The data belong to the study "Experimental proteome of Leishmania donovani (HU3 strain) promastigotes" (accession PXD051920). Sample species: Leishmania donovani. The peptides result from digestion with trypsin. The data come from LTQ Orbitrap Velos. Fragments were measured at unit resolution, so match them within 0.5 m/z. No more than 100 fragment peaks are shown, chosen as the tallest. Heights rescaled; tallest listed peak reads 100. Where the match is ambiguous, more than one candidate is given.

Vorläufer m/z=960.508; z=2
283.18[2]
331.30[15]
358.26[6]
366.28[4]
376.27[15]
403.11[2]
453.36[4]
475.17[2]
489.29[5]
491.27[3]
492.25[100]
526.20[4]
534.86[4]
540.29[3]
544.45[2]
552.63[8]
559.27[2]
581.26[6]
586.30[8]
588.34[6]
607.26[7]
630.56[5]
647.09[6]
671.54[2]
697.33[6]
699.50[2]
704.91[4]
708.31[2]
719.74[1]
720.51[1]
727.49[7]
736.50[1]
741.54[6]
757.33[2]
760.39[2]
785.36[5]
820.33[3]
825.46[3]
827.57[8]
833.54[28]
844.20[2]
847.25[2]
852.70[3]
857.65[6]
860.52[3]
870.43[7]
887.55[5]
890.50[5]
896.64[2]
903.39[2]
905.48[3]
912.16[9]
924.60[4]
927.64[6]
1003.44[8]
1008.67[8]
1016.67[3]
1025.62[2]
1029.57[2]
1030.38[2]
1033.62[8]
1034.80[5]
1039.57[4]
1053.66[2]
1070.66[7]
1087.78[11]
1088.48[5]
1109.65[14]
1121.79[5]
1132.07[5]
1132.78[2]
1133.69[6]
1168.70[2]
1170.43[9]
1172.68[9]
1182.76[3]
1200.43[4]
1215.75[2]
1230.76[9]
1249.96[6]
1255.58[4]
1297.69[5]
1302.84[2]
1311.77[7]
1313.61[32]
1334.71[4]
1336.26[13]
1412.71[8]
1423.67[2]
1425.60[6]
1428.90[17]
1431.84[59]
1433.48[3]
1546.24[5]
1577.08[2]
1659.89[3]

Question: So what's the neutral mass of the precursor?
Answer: Result 1919.001 Da; calc: (m/z − 1.00728) × 2.

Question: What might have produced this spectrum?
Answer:
1) LMMLPSDVSLLLDPGYR 0.99

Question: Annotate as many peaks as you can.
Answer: 358.26: b(3)-H2O; 376.27: b(3); 489.29: b(4); 492.25: y(4); 586.30: b(5); 607.26: y(5); 720.51: y(6); 760.39: a(7); 833.54: y(7); 887.55: b(8); 1016.67: y(9)-NH3; 1033.62: y(9); 1034.80: y(9) iso1; 1087.78: b(10); 1172.68: a(11); 1182.76: b(11)-H2O; 1230.76: y(11)-NH3; 1313.61: b(12); 1334.71: y(12); 1428.90: b(13); 1431.84: y(13)

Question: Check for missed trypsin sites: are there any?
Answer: Zero missed sites.

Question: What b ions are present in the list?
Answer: b3, b4, b5, b8, b10, b12 and b13.